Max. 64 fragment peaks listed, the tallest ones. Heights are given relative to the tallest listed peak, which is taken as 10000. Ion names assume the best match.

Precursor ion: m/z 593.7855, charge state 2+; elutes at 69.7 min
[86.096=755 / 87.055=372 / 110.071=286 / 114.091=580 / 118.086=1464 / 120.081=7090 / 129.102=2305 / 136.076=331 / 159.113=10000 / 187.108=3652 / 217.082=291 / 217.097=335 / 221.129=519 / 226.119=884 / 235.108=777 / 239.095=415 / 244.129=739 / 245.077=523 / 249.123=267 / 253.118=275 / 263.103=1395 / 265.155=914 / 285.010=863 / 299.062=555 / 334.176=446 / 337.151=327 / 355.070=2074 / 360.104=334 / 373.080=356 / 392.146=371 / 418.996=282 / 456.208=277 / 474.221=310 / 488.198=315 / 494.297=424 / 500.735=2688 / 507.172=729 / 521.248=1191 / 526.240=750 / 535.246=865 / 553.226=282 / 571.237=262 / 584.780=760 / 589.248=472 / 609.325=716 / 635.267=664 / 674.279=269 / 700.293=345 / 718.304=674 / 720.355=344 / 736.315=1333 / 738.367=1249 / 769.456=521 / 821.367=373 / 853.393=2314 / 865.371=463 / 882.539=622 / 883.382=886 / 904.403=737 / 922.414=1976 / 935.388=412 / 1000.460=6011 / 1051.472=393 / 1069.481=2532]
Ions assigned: 118.086 [y1]; 265.155 [y2]; 494.297 [y4]; 609.325 [y5]; 738.367 [y6]; 853.393 [y7]; 1000.460 [y8]; 500.735 [y8++]; 187.108 [b2]; 334.176 [b3]; 821.367 [b7]; 922.414 [b8]; 1069.481 [b9]; 535.246 [b9++]; 720.355 [y6-H2O]; 904.403 [b8-H2O]; 1051.472 [b9-H2O]; 526.240 [b9-H2O++]; 159.113 [a2]; 584.780 [p-H2O++]; 217.082 [internal DE-CO]; 221.129 [internal TF-CO]; 235.108 [internal FD-CO]; 244.129 [internal DK]; 245.077 [internal DE]; 249.123 [internal TF]; 263.103 [internal FD]; 360.104 [internal DED]; 392.146 [internal FDE]; 474.221 [internal EDKT]; 488.198 [internal DEDK]; 507.172 [internal FDED]; 120.081 [immonium F]
Candidate sequences:
#1 SVFDEDKTFV (0.99)
Modifications: none
Monoisotopic mass: 1185.5554 Da
Error: +0.9 ppm
Cleavages seen: 8 of 9
Taxon: Homo sapiens
Observed mass: 1185.556 Da

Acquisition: The material is from Homo sapiens. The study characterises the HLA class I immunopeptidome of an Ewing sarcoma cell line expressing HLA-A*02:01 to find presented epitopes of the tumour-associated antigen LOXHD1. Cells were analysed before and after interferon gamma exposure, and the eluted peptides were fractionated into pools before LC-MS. Conditions of this sample: run type: fraction series; strain: SK-N-MC expressing HLA-A*02:01; material: cells; health: Ewing sarcoma; treatment: interferon gamma; dose: 100 IU/mL; time: 24 h; extract: HLA class I peptides (bb7.2 immunoprecipitation); fraction: 1. The peptides were analyzed without enzymatic digestion. The fragmentation method was HCD, and the measurements were made on Orbitrap Fusion.